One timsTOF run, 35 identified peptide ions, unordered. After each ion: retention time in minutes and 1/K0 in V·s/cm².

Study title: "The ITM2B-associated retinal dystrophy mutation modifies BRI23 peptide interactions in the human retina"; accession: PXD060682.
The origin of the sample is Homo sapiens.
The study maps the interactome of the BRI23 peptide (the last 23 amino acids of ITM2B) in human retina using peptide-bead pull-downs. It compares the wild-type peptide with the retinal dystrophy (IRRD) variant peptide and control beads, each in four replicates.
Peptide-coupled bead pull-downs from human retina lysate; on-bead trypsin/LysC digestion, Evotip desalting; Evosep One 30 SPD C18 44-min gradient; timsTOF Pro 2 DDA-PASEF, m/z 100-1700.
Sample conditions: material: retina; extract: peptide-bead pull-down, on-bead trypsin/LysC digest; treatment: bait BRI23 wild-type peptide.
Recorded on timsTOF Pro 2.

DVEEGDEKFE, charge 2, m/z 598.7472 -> 1/K0 0.889, RT 12.9 min
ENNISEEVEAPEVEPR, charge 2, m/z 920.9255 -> 1/K0 1.099, RT 22.2 min
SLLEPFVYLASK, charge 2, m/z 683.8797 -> 1/K0 0.983, RT 42.0 min
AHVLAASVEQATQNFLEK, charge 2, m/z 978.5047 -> 1/K0 1.192, RT 34.7 min
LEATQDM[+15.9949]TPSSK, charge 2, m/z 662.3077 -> 1/K0 0.913, RT 7.1 min
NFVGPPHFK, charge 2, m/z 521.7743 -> 1/K0 0.866, RT 18.9 min
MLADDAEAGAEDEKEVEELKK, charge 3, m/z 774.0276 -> 1/K0 1.021, RT 21.8 min
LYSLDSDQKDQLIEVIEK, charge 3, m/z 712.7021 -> 1/K0 0.975, RT 34.9 min
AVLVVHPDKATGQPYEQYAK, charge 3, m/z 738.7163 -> 1/K0 0.932, RT 19.4 min
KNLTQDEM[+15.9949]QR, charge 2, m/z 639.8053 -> 1/K0 0.926, RT 7.7 min
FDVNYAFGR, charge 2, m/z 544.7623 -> 1/K0 0.872, RT 29.5 min
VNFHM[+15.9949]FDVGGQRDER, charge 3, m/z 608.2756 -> 1/K0 0.865, RT 26.3 min
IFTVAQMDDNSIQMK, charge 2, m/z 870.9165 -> 1/K0 1.109, RT 31.6 min
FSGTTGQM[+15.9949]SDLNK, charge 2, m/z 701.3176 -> 1/K0 0.968, RT 14.8 min
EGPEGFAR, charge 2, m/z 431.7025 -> 1/K0 0.767, RT 11.4 min
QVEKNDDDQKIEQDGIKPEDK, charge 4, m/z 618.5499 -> 1/K0 0.883, RT 9.5 min
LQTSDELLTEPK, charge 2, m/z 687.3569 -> 1/K0 1.013, RT 21.0 min
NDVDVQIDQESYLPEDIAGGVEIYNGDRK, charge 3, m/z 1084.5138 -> 1/K0 1.209, RT 37.1 min
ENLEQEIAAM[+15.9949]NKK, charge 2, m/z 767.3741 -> 1/K0 1.073, RT 29.1 min
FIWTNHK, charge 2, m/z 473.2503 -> 1/K0 0.822, RT 17.0 min
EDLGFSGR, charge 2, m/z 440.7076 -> 1/K0 0.788, RT 14.7 min
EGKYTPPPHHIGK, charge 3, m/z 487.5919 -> 1/K0 0.809, RT 6.7 min
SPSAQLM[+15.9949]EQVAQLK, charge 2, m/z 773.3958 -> 1/K0 1.071, RT 34.2 min
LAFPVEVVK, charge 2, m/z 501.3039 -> 1/K0 0.847, RT 32.9 min
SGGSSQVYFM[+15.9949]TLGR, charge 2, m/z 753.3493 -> 1/K0 1.016, RT 25.8 min
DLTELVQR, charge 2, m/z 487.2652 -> 1/K0 0.829, RT 25.3 min
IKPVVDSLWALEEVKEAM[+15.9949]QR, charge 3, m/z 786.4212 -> 1/K0 1.054, RT 38.2 min
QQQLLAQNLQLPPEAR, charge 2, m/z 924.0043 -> 1/K0 1.143, RT 32.1 min
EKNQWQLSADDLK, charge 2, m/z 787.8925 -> 1/K0 1.042, RT 23.7 min
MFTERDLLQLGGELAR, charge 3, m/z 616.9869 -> 1/K0 0.884, RT 41.4 min
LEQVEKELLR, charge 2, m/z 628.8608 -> 1/K0 0.963, RT 20.2 min
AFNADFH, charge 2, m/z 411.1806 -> 1/K0 0.770, RT 16.8 min
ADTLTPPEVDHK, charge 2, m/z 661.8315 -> 1/K0 0.966, RT 13.8 min
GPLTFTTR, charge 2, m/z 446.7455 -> 1/K0 0.806, RT 20.0 min
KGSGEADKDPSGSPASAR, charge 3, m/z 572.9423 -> 1/K0 0.799, RT 4.9 min